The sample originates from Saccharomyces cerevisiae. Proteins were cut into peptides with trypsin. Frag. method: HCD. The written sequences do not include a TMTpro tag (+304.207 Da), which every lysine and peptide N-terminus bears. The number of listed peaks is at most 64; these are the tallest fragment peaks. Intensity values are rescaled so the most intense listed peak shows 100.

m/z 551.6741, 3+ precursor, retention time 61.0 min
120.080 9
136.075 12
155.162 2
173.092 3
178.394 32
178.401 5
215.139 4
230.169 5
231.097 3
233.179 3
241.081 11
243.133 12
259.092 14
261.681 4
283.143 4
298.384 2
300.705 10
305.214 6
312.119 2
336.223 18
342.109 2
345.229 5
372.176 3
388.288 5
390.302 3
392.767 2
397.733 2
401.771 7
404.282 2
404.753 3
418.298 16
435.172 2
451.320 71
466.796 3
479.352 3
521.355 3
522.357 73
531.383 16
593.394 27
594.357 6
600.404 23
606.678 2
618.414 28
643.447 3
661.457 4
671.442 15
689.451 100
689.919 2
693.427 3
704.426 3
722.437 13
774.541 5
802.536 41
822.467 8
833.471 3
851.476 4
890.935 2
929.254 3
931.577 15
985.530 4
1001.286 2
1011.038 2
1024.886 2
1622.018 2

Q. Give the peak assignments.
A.
y(1) +K: 451.320
y(2) +A: 522.357
y(2)²⁺: 261.681
y(3) +A: 593.394
y(4) +E: 722.437
y(5) +E: 851.476
b(1) +L: 418.298
b(2) +I: 531.383
b(3) +S: 618.414
b(4) +A: 689.451
b(5) +L: 802.536
b(6) +E: 931.577
y(4)-H2O: 704.426
y(5)-H2O: 833.471
b(3)-H2O: 600.404
b(4)-H2O: 671.442
a(1): 390.302
a(4): 661.457
a(5): 774.541
int LE-CO: 215.139
int EE-CO: 231.097
int EE-H2O: 241.081
int LE: 243.133
int EE: 259.092
int LEE: 372.176
tag ion: 305.214

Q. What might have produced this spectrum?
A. LISALEEAAK, probability 99%

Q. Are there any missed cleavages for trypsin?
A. No site was missed.

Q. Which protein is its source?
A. Peroxisomal membrane protein import receptor PEX19 (PEX19, Q07418), residues 100 to 109.